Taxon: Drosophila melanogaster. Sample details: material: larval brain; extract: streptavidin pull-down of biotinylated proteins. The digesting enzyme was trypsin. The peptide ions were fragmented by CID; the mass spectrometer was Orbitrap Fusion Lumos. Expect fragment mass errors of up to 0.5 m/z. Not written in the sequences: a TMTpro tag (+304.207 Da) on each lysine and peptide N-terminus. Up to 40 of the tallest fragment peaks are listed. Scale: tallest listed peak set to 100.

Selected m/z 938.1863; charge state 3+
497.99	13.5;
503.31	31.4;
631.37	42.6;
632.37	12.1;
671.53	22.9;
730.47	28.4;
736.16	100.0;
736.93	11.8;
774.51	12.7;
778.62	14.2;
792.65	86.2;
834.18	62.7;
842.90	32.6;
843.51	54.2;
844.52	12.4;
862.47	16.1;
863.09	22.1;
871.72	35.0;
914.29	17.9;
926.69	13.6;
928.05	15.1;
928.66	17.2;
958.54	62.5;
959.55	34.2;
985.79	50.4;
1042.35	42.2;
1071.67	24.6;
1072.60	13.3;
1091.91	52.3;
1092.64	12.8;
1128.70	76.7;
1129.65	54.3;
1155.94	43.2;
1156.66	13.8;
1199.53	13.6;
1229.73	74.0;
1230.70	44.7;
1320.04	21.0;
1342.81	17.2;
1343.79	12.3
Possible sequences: {"LQVEHTVTEEITGIDLVQSQIR": "99%"}
Mods: only the fixed ones; Source protein: Pyruvate carboxylase (Pcb, Q0E9E2); Position in protein: 331-352; Species: Drosophila melanogaster; Residues the ladder does not order: L1-E4, H5-E9, Q20-I21
Fragment ions: 503.31 is y4; 631.37 is y5; 632.37 is y5 13C; 671.53 is b9 2+; 730.47 is y6; 736.16 is b10 2+ or y13 2+; 774.51 is b4; 792.65 is b11 2+; 834.18 is b12-H2O 2+; 842.90 is b12 2+; 843.51 is y7; 844.52 is y7 13C; 862.47 is b13-H2O 2+; 871.72 is b13 2+; 928.05 is b14 2+; 958.54 is y8; 959.55 is y8 13C; 985.79 is b15 2+; 1042.35 is b16 2+; 1071.67 is y9; 1072.60 is y9 13C; 1091.91 is b17 2+; 1128.70 is y10; 1129.65 is y10 13C; 1155.94 is b18 2+; 1199.53 is b19 2+; 1229.73 is y11; 1230.70 is y11 13C; 1320.04 is b21 2+; 1342.81 is y12; 1343.79 is y12 13C